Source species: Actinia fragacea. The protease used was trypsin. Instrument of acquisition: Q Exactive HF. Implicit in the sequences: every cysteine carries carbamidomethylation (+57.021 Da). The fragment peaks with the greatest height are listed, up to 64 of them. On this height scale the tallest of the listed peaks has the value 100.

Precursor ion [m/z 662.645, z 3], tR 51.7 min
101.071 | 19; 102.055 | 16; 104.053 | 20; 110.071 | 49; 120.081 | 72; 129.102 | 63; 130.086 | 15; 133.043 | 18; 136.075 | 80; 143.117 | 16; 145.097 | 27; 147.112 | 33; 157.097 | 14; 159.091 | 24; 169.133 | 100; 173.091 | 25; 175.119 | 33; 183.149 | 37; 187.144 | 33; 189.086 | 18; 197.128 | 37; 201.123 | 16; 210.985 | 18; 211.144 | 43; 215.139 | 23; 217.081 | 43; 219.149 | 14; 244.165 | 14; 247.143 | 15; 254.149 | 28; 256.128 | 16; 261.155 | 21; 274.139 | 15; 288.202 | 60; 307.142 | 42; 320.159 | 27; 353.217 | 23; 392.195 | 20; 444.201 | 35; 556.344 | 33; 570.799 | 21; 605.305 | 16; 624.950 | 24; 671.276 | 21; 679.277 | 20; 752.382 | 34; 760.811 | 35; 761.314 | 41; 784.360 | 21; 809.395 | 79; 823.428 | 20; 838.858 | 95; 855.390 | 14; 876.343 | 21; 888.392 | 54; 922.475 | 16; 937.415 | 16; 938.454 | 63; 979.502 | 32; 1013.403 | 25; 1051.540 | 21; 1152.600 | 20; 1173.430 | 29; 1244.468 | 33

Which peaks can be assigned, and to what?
{"147.112": "y1 +K", "307.142": "y2 +C", "444.201": "y3 +H", "761.314": "y5 +MW", "876.343": "y6 +D", "1013.403": "y7 +H", "1173.430": "y8 +C", "1244.468": "y9 +A", "679.277": "y10^2 +L", "760.811": "y11^2 +Y", "838.858": "y13^2 +GV", "888.392": "y14^2 +V", "624.950": "y15^3 +P", "211.144": "b2 +IP", "129.102": "y1-18", "130.086": "y1-17", "183.149": "a2", "254.149": "internal PVG", "320.159": "internal GVY", "353.217": "internal PVGV", "104.053": "imm M", "110.071": "imm H", "133.043": "imm C(cam)", "136.075": "imm Y", "159.091": "imm W"}

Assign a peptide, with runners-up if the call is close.
IPVGVYLACHDMWHCK
Confidence: confident, 99%
Next best: none